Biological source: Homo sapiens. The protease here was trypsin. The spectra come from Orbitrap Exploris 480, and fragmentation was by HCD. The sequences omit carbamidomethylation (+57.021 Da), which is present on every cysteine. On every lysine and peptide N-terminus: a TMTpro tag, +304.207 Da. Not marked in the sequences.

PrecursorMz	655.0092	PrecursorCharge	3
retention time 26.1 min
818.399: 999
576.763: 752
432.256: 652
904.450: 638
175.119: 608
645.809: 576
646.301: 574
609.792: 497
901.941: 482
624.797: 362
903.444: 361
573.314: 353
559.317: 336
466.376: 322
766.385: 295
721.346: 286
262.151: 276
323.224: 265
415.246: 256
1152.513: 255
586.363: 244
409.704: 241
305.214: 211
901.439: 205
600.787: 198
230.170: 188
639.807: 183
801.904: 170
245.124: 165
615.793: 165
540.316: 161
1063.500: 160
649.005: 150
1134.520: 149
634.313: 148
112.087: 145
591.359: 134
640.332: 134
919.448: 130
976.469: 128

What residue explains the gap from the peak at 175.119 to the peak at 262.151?
Difference 87.032, in line with serine (S) (residue mass 87.032).

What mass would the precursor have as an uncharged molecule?
Subtract 1.00728 from the m/z and multiply the result by 3: 1962.006 Da.

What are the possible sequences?
1) RAAPEASGTPSSDAVSR (confidence 99%)

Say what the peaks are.
175.119 -> y1 | 262.151 -> y2 | 432.256 -> y4 | 634.313 -> y6 | 721.346 -> y7 | 818.399 -> y8 | 409.704 -> y8++ | 919.448 -> y9 | 976.469 -> y10 | 1063.500 -> y11 | 415.246 -> b5++ | 573.314 -> b9++ | 766.385 -> b13++ | 801.904 -> b14++ | 245.124 -> y2-NH3 | 901.439 -> y9-H2O | 586.363 -> b3-NH3 | 649.005 -> prec-H2O+++ | 112.087 -> imm. R-NH3 | 305.214 -> whole tag

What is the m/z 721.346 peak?
It is y7 at m/z 721.346: the last 7 residues (SSDAVSR), charge 1+.